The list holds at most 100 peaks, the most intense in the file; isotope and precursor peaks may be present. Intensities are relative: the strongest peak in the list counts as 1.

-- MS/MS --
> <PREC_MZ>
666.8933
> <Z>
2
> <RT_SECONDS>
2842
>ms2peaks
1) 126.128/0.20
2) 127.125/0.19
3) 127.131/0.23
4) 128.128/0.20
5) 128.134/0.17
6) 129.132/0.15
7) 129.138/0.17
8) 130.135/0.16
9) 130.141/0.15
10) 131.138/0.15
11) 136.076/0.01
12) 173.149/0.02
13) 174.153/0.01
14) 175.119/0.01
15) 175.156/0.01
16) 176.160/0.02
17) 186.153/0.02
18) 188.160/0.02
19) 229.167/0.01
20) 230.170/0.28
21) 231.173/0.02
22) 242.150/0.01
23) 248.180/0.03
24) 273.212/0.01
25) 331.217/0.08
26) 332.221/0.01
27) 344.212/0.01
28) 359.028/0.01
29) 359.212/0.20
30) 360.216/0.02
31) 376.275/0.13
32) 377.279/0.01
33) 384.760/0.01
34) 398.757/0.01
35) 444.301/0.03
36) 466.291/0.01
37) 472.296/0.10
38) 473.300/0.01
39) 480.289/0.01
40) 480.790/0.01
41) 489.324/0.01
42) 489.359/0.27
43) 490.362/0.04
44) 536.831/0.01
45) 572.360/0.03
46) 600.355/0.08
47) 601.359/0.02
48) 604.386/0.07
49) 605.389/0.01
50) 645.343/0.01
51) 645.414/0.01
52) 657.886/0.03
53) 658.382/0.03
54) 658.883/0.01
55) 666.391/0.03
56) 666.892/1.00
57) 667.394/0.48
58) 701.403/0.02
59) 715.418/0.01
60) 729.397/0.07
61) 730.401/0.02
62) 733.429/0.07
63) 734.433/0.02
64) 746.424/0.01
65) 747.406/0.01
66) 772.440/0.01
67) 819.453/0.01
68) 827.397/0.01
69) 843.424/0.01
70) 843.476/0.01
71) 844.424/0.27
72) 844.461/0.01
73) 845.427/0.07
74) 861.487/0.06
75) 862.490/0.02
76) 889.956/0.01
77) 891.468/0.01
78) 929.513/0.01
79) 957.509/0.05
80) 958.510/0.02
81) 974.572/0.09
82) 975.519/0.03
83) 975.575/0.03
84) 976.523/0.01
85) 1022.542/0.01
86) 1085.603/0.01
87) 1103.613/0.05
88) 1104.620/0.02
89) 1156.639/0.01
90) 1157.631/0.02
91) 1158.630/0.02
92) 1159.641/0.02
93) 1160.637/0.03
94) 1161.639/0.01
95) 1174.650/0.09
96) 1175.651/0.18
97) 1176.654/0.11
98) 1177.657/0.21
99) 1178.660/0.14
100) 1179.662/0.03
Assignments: 376.275 (y1) | 489.359 (y2) | 604.386 (y3) | 733.429 (y4) | 861.487 (y5) | 974.572 (y6) | 359.212 (b1) | 472.296 (b2) | 600.355 (b3) | 729.397 (b4) | 844.424 (b5) | 957.509 (b6) | 715.418 (y4-H2O) | 843.476 (y5-H2O) | 844.461 (y5-NH3) | 827.397 (b5-NH3) | 331.217 (a1) | 444.301 (a2) | 572.360 (a3) | 701.403 (a4) | 929.513 (a6) | 657.886 (p-H2O 2+) | 658.382 (p-NH3 2+) | 666.892 (p 2+) | 242.150 (int. LQ) | 230.170 (intact tag) | 126.128 (reporter) | 127.125 (reporter) | 127.131 (reporter) | 128.128 (reporter) | 128.134 (reporter) | 129.132 (reporter) | 129.138 (reporter) | 130.135 (reporter) | 130.141 (reporter) | 131.138 (reporter) | 231.173 (intact tag M+1) | 332.221 (a1 M+1) | 360.216 (b1 M+1) | 377.279 (y1 M+1) | 473.300 (b2 M+1) | 490.362 (y2 M+1) | 601.359 (b3 M+1) | 605.389 (y3 M+1) | 658.883 (p-NH3 2+ M+1) | 667.394 (p 2+ M+1) | 730.401 (b4 M+1) | 734.433 (y4 M+1) | 845.427 (b5 M+1) | 862.490 (y5 M+1) | 958.510 (b6 M+1) | 975.575 (y6 M+1)
Sequence: [TMT6plex]-ELQEDLK[TMT6plex] (0.99)
PTMs: a TMT 6/10/11-plex tag on the N-terminus and a TMT 6/10/11-plex tag on K7
Chemical formula: C53[13C]8H103N11[15N]2O19
Mass error: +1.4 ppm
Matched intensity: 81%
Cleavages seen: 6 of 6
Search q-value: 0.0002
Protein's organism: Drosophila melanogaster
Observed mass: 1331.772 Da

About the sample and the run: In terms of species, the sample is from Drosophila melanogaster. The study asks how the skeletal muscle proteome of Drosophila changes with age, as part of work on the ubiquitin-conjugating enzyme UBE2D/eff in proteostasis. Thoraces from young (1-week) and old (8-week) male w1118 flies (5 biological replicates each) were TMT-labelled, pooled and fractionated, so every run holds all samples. The peptides come from proteins digested with trypsin. Fragmentation by HCD; spectra measured on Orbitrap Fusion.